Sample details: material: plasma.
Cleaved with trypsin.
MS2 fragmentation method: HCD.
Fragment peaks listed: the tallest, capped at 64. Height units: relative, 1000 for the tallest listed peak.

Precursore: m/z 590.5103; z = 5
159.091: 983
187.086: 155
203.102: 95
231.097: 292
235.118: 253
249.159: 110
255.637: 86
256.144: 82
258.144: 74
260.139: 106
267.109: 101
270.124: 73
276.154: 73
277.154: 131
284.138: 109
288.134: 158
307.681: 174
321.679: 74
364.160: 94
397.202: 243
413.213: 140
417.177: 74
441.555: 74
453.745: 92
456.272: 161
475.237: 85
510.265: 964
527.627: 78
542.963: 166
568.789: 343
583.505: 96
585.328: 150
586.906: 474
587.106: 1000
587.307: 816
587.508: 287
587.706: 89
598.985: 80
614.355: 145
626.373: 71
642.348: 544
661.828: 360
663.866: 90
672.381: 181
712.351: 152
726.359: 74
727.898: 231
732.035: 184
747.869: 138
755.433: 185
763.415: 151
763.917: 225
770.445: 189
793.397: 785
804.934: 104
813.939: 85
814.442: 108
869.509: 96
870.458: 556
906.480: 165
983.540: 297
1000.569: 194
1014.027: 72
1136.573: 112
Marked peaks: 159.091: W immonium, 203.102: int TE-CO, 231.097: int TE, 235.118: int PH, 255.637: y4^2+, 256.144: int PW-CO, 258.144: y2-H2O, 260.139: int TW-CO, 267.109: int HE, 270.124: int TW-H2O, 276.154: y2, 284.138: int PW, 288.134: int TW, 321.679: b4^2+, 364.160: int PHE, 397.202: y6^2+, 413.213: y3, 417.177: int WTE, 441.555: y10^3+, 453.745: y7^2+, 456.272: b3, 475.237: y11^3+, 510.265: y4, 542.963: b14^3+, 568.789: y9^2+, 586.906: precursor-H2O^5+, 587.106: precursor-NH3^5+, 587.307: precursor-NH3^5+ isotope, 587.508: precursor-NH3^5+ 2nd isotope, 587.706: precursor-NH3^5+ 3rd isotope, 614.355: a4, 642.348: b4, 661.828: y10^2+, 663.866: b11^2+, 712.351: y11^2+, 727.898: b12^2+, 732.035: y19^3+, 747.869: y12^2+, 755.433: b5, 763.415: b13^2+, 763.917: b13^2+ isotope, 793.397: y6, 804.934: b14-H2O^2+, 813.939: b14^2+, 814.442: b14^2+ isotope, 870.458: b6, 906.480: y7, 983.540: b7, 1136.573: y9
Suggested sequence: RLWWLDLKSGAQATWTELPWPHEK - 0.99
Elemental formula: C140H202N36O35 | Monoisotopic mass: 2947.5133 Da | Precursor error: +0.6 ppm | Explained intensity: 87% | Bonds covered: 15 of 23 | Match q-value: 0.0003 | Precursor neutral mass: 2947.515 Da | Order taken from the database: R1-W3, K8-A11, T16-E17, P19-W20, E23-K24